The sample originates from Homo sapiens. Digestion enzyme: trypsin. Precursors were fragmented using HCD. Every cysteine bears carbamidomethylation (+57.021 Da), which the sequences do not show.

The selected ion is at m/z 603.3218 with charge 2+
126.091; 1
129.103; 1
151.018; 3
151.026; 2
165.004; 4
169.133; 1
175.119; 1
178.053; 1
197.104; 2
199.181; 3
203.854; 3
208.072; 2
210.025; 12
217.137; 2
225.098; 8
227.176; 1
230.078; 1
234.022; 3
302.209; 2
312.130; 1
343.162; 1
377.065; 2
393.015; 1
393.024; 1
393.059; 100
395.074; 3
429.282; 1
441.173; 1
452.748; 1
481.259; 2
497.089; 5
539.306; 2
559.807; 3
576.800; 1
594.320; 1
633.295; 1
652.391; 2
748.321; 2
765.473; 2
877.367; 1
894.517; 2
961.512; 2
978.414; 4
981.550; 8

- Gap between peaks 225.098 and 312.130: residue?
  Subtraction gives 87.032, which matches the residue mass of serine (S) (87.032).

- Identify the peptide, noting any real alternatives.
  SHSELIHNLR
Confidence: 99%
Runners-up: n/a

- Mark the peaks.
  y1 at 175.12, y4 at 539.31, y5 at 652.39, y6 at 765.47, y7 at 894.52, y8 at 981.55, y9 2+ at 559.81, b2 at 225.10, b3 at 312.13, b4 at 441.17, a2 at 197.10, precursor-H2O 2+ at 594.32

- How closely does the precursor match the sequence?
  Calc. m/z 603.3229, error -1.8 ppm.

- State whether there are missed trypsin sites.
  No site was missed.

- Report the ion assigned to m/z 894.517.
  The peak at m/z 894.517 is assigned to y7, which represents the last 7 residues (ELIHNLR), charge 1+.

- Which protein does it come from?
  Protein-L-isoaspartate(D-aspartate) O-methyltransferase (PCMT1, P22061), residues 9 to 18.